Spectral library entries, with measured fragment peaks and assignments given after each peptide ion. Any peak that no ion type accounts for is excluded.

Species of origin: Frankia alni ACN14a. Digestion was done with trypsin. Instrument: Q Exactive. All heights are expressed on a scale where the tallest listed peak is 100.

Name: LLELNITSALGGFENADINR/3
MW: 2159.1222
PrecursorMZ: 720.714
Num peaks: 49
159.076 6 int SA
171.113 8 int LG
175.119 23 y1
177.102 15 int GF-CO
185.128 7 int AL
187.071 6 int AD
199.181 39 a2
200.139 6 int LN-CO
201.123 7 int DI-CO
205.098 9 int GF
215.138 7 int IT
227.176 27 b2
228.135 15 int LN
229.116 8 int DI
243.134 8 int LE
244.093 9 int EN
249.123 11 int FE-CO
262.118 5 int GGF
277.119 11 int FE
289.162 22 y2
329.180 5 int NIT
339.166 8 int ELN-H2O
341.217 7 int LNI
356.218 20 b3
357.176 9 int ELN
391.161 5 int FEN
402.246 49 y3
470.259 10 int LELN
517.273 45 y4
555.350 5 a5
566.324 11 b5-NH3
583.345 22 b5
588.312 34 y5
685.322 12 y6-NH3
696.429 17 b6
702.353 85 y6
813.382 11 y7-H2O
814.371 14 y7-NH3
831.395 67 y7
866.494 8 b8-H2O
937.529 9 b9-H2O
955.549 13 b9
978.466 21 y8
1018.456 5 y9-NH3
1035.486 37 y9
1075.491 15 y10-NH3
1092.508 100 y10
1205.583 15 y11
1276.630 8 y12
Estimated probability: 0.99

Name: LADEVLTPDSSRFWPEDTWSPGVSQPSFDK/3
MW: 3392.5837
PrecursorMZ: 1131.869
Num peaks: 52
245.077 27 int DE
262.140 7 y2
300.155 29 b3
316.114 18 int ADE
324.192 5 int EVL-H2O
342.130 5 int PED
342.203 4 int EVL
344.145 30 int DEV
401.203 14 a4
409.208 8 y3
411.184 6 b4-H2O
415.182 27 int ADEV
429.198 36 b4
443.178 5 int PEDT
447.187 14 int PSFD
457.230 11 int DEVL
469.240 6 int PGVSQ
500.272 22 a5
510.255 9 b5-H2O
528.267 34 b5
531.266 11 y10 2+
575.284 11 y5-H2O
593.293 100 y5
613.358 6 a6
641.350 11 b6
703.338 4 y6-H2O
704.327 11 y6-NH3
721.355 5 y6
724.388 10 b7-H2O
742.399 9 b7
808.384 37 y7
907.450 6 y8
964.474 12 y9
1043.514 5 y10-H2O
1044.508 6 y10-NH3
1061.527 99 y10
1148.558 46 y11
1220.573 17 y21 2+
1278.082 4 y22 2+
1317.612 9 y12-NH3
1326.605 64 y23 2+
1334.641 12 y12
1368.135 4 y24-H2O 2+
1377.130 32 y24 2+
1424.668 5 y25-H2O 2+
1433.673 40 y25 2+
1483.205 6 y26 2+
1483.704 13 y26 2+ 13C
1550.726 8 y14
1589.795 7 a14
1617.792 19 b14
1776.819 23 y16
Estimated probability: 0.99

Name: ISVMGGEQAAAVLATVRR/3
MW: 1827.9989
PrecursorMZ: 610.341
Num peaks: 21
173.129 11 a2
175.119 22 y1
183.113 9 b2-H2O
201.124 18 b2
244.094 5 int GGE
282.182 20 b3-H2O
300.192 5 b3
478.804 3 y9 2+
514.317 3 y10 2+
578.352 10 y11 2+
642.873 4 y12 2+
643.374 4 y12 2+ 13C
671.385 14 y13 2+
698.427 4 y6-NH3
699.895 100 y14 2+
756.904 3 y15-NH3 2+
765.415 86 y15 2+
814.949 37 y16 2+
858.465 50 y17 2+
868.534 4 y8-NH3
939.570 3 y9-NH3
Estimated probability: 0.99